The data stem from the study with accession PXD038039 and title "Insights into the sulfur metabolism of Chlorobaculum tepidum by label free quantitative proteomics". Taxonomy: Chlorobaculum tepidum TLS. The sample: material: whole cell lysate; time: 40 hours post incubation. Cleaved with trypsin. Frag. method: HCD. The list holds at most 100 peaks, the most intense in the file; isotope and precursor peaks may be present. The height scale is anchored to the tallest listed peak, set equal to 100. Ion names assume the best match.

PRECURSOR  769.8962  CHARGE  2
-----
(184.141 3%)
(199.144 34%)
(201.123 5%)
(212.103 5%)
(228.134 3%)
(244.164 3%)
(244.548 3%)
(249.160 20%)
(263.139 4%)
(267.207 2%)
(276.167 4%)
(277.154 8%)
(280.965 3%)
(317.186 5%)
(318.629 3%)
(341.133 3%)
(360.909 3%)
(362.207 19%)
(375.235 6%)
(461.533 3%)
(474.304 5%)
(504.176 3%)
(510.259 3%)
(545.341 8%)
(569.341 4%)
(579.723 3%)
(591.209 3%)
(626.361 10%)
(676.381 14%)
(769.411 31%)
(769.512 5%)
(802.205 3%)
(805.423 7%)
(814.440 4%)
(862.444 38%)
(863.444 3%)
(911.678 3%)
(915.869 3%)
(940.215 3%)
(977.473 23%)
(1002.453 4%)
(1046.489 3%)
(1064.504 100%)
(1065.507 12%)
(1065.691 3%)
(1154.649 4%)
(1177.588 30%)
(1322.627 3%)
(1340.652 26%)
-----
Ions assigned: b2 at 199.144; internal LS at 201.123; internal YL-CO at 249.160; internal VY at 263.139; y2 at 276.167; internal YL at 277.154; b3 at 362.207; y3 at 375.235; y4 at 474.304; y5 at 545.341; y6 at 676.381; y7 at 805.423; y8 at 862.444; y8 isotope at 863.444; y9 at 977.473; y10-H2O at 1046.489; y10 at 1064.504; y10 isotope at 1065.507; y11 at 1177.588; y12 at 1340.652
Peptide: VVYLSDGEMAVVTR
Assignment confidence: confident
Runners-up: none
Chemical formula: C67H111N17O22S
Monoisotopic mass: 1537.7810 Da
Precursor error: -2.1 ppm
Protein's organism: Chlorobaculum tepidum
Residues the ladder does not order: T13-R14